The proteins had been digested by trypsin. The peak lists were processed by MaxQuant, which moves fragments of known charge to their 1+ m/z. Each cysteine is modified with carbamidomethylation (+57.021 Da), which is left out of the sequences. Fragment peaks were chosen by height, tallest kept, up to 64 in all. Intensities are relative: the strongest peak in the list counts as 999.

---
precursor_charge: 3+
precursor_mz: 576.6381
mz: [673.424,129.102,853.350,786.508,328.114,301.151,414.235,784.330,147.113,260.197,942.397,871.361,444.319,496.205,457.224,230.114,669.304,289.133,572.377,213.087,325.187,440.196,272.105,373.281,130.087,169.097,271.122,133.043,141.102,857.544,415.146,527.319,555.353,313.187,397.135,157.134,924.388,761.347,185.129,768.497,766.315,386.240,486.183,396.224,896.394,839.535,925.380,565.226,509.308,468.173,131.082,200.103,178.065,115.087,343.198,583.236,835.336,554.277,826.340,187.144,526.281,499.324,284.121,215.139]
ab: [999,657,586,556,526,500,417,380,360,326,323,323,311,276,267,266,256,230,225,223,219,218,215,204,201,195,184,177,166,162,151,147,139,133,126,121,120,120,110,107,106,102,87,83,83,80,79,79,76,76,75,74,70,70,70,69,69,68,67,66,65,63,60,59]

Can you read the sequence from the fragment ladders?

With a charge of 3+, the precursor at m/z 576.6381 amounts to 1726.892 Da as a neutral molecule.

y ions: C-terminus first, starting mass water plus a proton (19.018):
y1 147.113: +128.095 = K
y2 260.197: +113.084 = L/I
y3 373.281: +113.084 = L/I
y4 444.319: +71.038 = A
y5 572.377: +128.058 = Q
y6 673.424: +101.047 = T
y7 786.508: +113.084 = L/I
y8 857.544: +71.036 = A
Last y ion to MH+: 870.36 = unidentified residues

b series, reading in from the N-terminus, initial value a proton (1.007):
b2 289.133: +288.126 = possibly C(+57.02) + K (order not shown)
b4 457.224: +168.091 = possibly A + P (order not shown)
b5 554.277: +97.053 = P
b6 669.304: +115.027 = D
b7 784.330: +115.026 = D
b8 871.361: +87.031 = S
b9 942.397: +71.036 = A

Together the steps give [288.126][168.091]PDDSALTQALLK, with each open stretch written as its mass. Each L may be isoleucine.

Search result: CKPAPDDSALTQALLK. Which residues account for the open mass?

The gap of 288.126 is C[+57.0215]K, calculated 288.126.
The gap of 168.091 is PA, calculated 168.090.
Total: 1726.892 Da calculated, 1726.892 Da from the precursor.

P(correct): 99%
Labelled peaks: 129.102 y1-H2O; 130.087 y1-NH3; 133.043 a1; 141.102 PA-CO internal; 147.113 y1; 157.134 AL-CO internal; 169.097 PA internal; 185.129 AL internal; 187.144 y3^2+; 200.103 QA internal; 213.087 PD internal; 215.139 LT internal; 230.114 TQ internal; 260.197 y2; 271.122 b2-H2O; 272.105 b2-NH3; 289.133 b2; 301.151 TQA internal; 313.187 QAL internal; 325.187 LTQ-H2O internal; 328.114 PDD internal; 343.198 LTQ internal; 373.281 y3; 414.235 ALTQ internal; 415.146 PDDS internal; 440.196 b4-NH3; 444.319 y4; 457.224 b4; 486.183 PDDSA internal; 496.205 PAPDD internal; 526.281 a5; 554.277 b5; 555.353 y5-NH3; 572.377 y5; 583.236 PAPDDS internal; 669.304 b6; 673.424 y6; 766.315 b7-H2O; 768.497 y7-H2O; 784.330 b7; 786.508 y7; 839.535 y8-H2O; 853.350 b8-H2O; 857.544 y8; 871.361 b8; 924.388 b9-H2O; 925.380 b9-NH3; 942.397 b9